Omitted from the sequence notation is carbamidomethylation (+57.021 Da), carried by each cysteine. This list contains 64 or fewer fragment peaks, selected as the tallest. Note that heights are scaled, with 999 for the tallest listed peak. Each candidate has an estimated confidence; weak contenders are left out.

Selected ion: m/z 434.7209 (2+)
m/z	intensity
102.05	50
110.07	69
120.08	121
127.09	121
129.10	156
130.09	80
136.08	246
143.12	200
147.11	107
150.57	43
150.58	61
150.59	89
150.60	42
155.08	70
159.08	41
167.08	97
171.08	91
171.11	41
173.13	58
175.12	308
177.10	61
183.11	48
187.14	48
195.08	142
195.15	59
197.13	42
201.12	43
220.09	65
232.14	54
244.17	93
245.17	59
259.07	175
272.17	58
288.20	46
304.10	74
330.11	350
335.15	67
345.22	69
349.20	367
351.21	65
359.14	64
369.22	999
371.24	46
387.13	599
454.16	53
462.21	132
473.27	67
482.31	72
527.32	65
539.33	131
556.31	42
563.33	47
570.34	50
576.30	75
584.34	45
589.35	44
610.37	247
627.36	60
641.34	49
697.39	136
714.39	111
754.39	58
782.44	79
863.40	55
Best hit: (pyro)-QM(ox)AGLPPR - 0.99
Modified residues: cyclisation to pyroglutamate on the N-terminus and oxidation on M2 | Formula: C37H61N11O11S | Calculated mass: 867.4273 Da | Bond coverage: 6 of 7 | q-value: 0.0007 | Source protein: Microfibrillar-associated protein 5 (MFAP5, Q13361) | Species: Homo sapiens | Order taken from the database: Q1-M2
Fragment annotation: 175.12 [y1], 272.17 [y2], 369.22 [y3], 482.31 [y4], 539.33 [y5], 610.37 [y6], 259.07 [b2], 330.11 [b3], 387.13 [b4], 351.21 [y3-H2O], 195.08 [b2-CH4SO], 359.14 [a4]

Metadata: Sample species: Homo sapiens. Proteins were proteolysed with trypsin. Acquisition details: instrument Orbitrap Fusion Lumos, fragmentation HCD.